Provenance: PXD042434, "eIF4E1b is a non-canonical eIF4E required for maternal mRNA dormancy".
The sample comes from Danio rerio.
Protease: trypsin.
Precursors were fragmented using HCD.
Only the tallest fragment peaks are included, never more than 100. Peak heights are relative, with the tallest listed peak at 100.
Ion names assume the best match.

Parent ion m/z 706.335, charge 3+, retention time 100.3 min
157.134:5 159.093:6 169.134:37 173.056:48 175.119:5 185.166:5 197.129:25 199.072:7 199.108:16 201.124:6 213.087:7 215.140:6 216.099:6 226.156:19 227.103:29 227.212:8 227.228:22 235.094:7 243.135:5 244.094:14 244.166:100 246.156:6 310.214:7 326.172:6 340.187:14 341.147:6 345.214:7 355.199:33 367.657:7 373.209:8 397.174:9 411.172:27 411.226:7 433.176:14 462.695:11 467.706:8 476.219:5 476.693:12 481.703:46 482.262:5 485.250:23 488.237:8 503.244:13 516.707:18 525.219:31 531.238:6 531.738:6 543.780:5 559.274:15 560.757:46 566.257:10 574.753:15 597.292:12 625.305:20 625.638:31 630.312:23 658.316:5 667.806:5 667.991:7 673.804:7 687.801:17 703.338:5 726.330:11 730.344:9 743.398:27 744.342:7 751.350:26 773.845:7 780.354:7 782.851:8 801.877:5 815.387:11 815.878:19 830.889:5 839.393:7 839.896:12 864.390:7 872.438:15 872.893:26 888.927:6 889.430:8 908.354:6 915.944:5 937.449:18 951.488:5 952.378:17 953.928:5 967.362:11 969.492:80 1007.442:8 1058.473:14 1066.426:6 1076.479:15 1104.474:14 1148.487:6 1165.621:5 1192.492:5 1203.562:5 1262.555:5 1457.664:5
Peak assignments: b2 173.056, a3 216.099, y2-H2O 226.156, b3 244.094, y2 244.166, int. PVI 310.214, int. VPE 326.172, int. PEL 340.187, b4 341.147, y3-H2O 355.199, y3 373.209, int. PELA 411.226, int. PELAA 482.262, y9(2+) 485.250, y4 488.237, y5 559.274, int. PELAAD 597.292, y17(3+) 625.305, y17(3+) M+1 625.638, y6 630.312, y19(3+) 667.991, y7 743.398, y14-H2O(2+) 773.845, y14(2+) 782.851, y15-NH3(2+) 830.889, y15(2+) 839.393, y15(2+) M+1 839.896, y8 872.438, y16(2+) 888.927, y16(2+) M+1 889.430, y17(2+) 937.449, y9-H2O 951.488, b9 952.378, y9 969.492, y11 1165.621
Peptide call: DGAPVITEMPVPELAADEPK with a potassium ion in place of a proton (+37.956 Da) (unlocalised)
Match confidence: probable, 90%
Other possibilities: none
Protein match: Eukaryotic translation initiation factor 4 gamma 1a isoform X1 (eif4g1a, A0A8M3B020) | Residues: 453-472 | Species: Danio rerio | Neutral mass: 2115.983 Da